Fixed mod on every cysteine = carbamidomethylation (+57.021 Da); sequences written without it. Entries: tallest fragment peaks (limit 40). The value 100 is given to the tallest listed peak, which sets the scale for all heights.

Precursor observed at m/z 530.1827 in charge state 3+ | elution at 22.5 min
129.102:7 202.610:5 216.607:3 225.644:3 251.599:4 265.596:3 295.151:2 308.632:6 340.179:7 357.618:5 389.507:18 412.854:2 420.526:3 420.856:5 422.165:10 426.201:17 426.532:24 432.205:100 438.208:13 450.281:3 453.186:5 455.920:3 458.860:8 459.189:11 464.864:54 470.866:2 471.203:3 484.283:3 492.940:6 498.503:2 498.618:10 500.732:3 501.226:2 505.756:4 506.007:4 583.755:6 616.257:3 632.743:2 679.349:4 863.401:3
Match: S(ph)RS(ph)HS(ph)DNDRFK (confidence 70%)
Peaks accounted for:
129.102: y(1)-H2O
225.644: y(3)++
265.596: b(4)-H3PO4++
340.179: y(5)++
432.205: y(7)-H3PO4++
450.281: y(3)
500.732: y(8)-H3PO4++
679.349: y(5)
863.401: y(7)-H3PO4

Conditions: In terms of species, the sample is from Homo sapiens. Conditions of this sample: material: cancer cell line. Protein cleavage by trypsin. Spectra were recorded on Q Exactive Plus using HCD fragmentation.